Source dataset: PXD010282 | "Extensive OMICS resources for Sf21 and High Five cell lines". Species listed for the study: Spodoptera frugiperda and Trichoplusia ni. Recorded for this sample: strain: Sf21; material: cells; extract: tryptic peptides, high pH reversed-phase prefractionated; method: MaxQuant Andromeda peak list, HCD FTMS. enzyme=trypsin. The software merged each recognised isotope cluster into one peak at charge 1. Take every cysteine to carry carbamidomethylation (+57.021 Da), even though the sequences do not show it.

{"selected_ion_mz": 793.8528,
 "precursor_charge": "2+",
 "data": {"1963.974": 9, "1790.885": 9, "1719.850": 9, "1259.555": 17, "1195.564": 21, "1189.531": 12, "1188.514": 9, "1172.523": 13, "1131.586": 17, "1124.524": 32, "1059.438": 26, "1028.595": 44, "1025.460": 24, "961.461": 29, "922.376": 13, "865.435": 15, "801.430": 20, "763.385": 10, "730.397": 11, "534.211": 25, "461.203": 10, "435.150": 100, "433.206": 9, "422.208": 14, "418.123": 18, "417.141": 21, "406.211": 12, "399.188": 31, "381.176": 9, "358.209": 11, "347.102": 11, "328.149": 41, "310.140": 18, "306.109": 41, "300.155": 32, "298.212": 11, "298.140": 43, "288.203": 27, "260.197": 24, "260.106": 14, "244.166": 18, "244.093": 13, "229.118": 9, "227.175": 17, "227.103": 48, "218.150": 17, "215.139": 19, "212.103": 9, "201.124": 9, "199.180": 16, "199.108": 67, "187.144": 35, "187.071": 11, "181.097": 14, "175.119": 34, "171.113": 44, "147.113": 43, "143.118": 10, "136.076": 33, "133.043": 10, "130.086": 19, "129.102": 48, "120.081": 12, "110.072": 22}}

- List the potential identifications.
  TPEAYCAM[+15.9949]IQGMAK, probability 85%; TPEAYCAMIQGM[+15.9949]AK, probability 10%

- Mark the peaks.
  {"147.113": "y1", "218.150": "y2", "406.211": "y4", "865.435": "y8", "1025.460": "y9", "1188.514": "y10", "1259.555": "y11", "199.108": "b2", "328.149": "b3", "399.188": "b4", "129.102": "y1-H2O", "130.086": "y1-NH3", "201.124": "y2-NH3", "730.397": "y7-CH4SO", "801.430": "y8-CH4SO", "961.461": "y9-CH4SO", "1124.524": "y10-CH4SO", "1195.564": "y11-CH4SO", "181.097": "b2-H2O", "310.140": "b3-H2O", "381.176": "b4-H2O", "171.113": "a2", "300.155": "a3", "260.106": "internal GMA", "298.140": "internal PEA", "461.203": "internal PEAY", "133.043": "immonium C(cam)", "136.076": "immonium Y"}

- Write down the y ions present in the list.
  y1, y2, y4, y8, y9, y10 and y11.

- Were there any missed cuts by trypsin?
  None present.

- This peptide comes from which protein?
  SFRICE_009976 (SFRICE_009976, A0A2H1V950, Spodoptera frugiperda), residues 237 to 250; it is shared, with other genes numbering 2.